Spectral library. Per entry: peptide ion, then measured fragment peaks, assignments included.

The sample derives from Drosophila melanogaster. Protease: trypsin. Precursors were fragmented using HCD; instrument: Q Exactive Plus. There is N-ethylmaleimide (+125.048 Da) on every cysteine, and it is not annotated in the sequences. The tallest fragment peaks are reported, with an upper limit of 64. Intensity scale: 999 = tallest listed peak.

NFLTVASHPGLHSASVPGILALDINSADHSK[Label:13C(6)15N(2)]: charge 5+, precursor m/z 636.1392
233.165	80	int(FL-CO)
234.124	999	a2
261.160	113	int(FL)
262.119	396	b2
268.166	143	int(PGL)
300.156	110	int(ALD)
315.203	115	?
375.203	201	b3
379.218	93	y3
381.250	91	int(PGIL)
452.287	124	int(PGILA)
470.783	137	?
492.246	97	?
494.247	82	y4
498.779	101	?
520.282	193	y15³⁺
554.280	137	y10²⁺
565.284	91	y5
589.799	135	y11²⁺
620.826	109	?
626.334	107	?
630.327	115	?
646.342	167	y12²⁺
652.314	201	y6
670.361	96	?
676.361	84	?
678.357	138	?
679.380	258	?
680.403	169	?
699.859	112	?
700.363	127	?
701.623	168	?
701.873	128	?
729.642	86	?
729.895	131	?
743.910	173	?
756.403	339	?
766.357	531	y7
777.425	298	?
778.429	466	?
779.920	534	y15²⁺
787.423	554	?
797.387	114	?
800.916	80	b16-H2O²⁺
812.945	311	?
860.957	472	?
868.120	121	y26³⁺
873.454	118	?
876.494	124	?
877.497	242	?
879.440	320	y8
886.960	154	b18²⁺
905.510	86	?
910.475	81	?
940.558	115	?
944.001	100	?
983.497	130	?
994.468	595	y9
996.559	166	?
1024.565	101	?
1088.542	108	?
1107.553	358	y10
1178.590	266	y11
1291.677	94	y12
Conf.: almost certain

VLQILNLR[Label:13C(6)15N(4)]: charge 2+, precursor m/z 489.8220
70.066	47	?
70.936	37	?
72.082	657	imm. V
84.045	139	imm. Q-NH3
84.082	30	?
85.164	52	?
86.097	896	imm. L/I
87.056	22	imm. N
97.239	32	?
101.072	416	imm. Q
102.056	38	?
110.072	17	?
114.092	21	?
120.081	36	?
129.066	23	?
129.103	48	?
131.118	36	?
136.076	20	?
147.113	26	?
175.119	21	?
183.149	19	?
185.128	102	y1
185.165	988	a2
187.108	42	?
196.144	17	?
197.129	87	?
201.124	34	?
213.160	426	b2
214.155	59	int(LQ-CO)
225.124	62	?
228.135	38	int(LN)
229.119	26	?
242.150	205	int(LQ)
263.173	60	y4²⁺
298.212	72	y2
338.208	23	?
341.219	244	b3
343.162	18	?
355.235	30	int(LQI)
366.718	16	?
373.191	18	?
374.239	33	?
374.739	559	?
383.744	49	y6²⁺
395.229	22	y3-NH3
412.255	214	y3
431.774	25	y7-NH3²⁺
440.286	30	y7²⁺
454.302	32	b4
508.313	17	y4-NH3
524.338	22	?
525.339	492	y4
536.309	19	?
565.336	19	?
574.356	36	?
607.321	20	?
637.422	35	?
638.423	698	y5
687.441	26	?
748.463	31	?
749.455	128	y6-NH3
765.482	63	?
766.482	999	y6
879.565	100	y7
Conf.: almost certain

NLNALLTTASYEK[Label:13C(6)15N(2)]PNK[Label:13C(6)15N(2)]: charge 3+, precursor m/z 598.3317
129.102	161	?
136.076	406	imm. Y
137.117	110	y1-H2O
147.113	114	?
155.118	132	?
155.127	76	y1
157.134	65	int(AL-CO)
171.149	79	?
183.113	226	?
185.128	192	int(AL)
185.165	388	?
186.087	132	int(NA)
199.180	61	?
200.139	999	a2
201.123	237	?
211.108	80	b2-NH3
213.160	323	?
215.139	62	int(LT)
228.134	366	b2
229.119	130	?
249.160	382	?
256.129	84	?
271.177	61	?
277.155	152	?
284.197	69	?
299.171	316	int(LNA)
327.167	62	?
342.177	70	b3
366.223	221	y3
412.256	82	int(LNAL)
413.214	75	b4
424.223	85	?
501.267	114	?
502.332	97	y4
525.339	81	?
527.280	67	y9²⁺
572.305	60	?
577.805	172	y10²⁺
625.342	66	y11-H2O²⁺
626.386	91	?
634.347	289	y11²⁺
659.337	217	?
690.889	134	y12²⁺
702.861	95	?
713.419	300	?
719.861	66	?
726.408	154	y13²⁺
772.423	101	?
774.921	63	y14-NH3²⁺
783.429	342	y14²⁺
784.392	95	?
794.438	96	y6
826.505	106	?
827.438	61	?
844.962	164	?
881.470	220	y7
913.534	216	?
919.488	294	?
952.507	178	y8
983.451	62	?
984.571	441	?
1053.555	223	y9
1154.603	356	y10
1267.689	126	y11
Conf.: almost certain